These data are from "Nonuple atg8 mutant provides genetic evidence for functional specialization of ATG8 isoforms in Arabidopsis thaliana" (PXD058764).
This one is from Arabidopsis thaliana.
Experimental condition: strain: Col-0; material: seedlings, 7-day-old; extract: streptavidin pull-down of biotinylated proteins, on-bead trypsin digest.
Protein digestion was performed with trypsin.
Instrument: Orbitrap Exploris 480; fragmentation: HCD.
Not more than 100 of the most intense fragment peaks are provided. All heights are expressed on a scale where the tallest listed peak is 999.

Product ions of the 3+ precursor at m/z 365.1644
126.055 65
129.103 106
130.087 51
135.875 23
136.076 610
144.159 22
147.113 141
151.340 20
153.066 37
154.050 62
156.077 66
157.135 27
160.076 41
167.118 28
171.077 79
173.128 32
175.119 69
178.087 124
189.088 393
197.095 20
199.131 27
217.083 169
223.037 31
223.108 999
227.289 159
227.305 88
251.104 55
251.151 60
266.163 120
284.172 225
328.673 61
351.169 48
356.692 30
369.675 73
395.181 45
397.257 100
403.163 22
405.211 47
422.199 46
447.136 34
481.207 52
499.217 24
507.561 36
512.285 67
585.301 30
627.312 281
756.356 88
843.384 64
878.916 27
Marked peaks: y(1) 147.113 | y(2) 284.172 | y(3) 397.257 | y(3) 2+ 199.131 | y(4) 512.285 | y(5) 627.312 | y(6) 756.356 | y(7) 843.384 | y(7) 2+ 422.199 | b(2) 251.104 | y(1)-H2O 129.103 | y(1)-NH3 130.087 | y(2)-H2O 266.163 | y(6)-H2O 2+ 369.675 | a(2) 223.108 | int SE-CO 189.088 | int SE 217.083 | int IH 251.151 | int SEDD 447.136 | int DDIH 481.207 | immonium Y 136.076
Top candidate: SYSEDDIHK 99%
Theoretical neutral mass: 1092.4724 Da
Mass error: -0.9 ppm
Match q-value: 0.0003
Stretches of unproven order: S1-Y2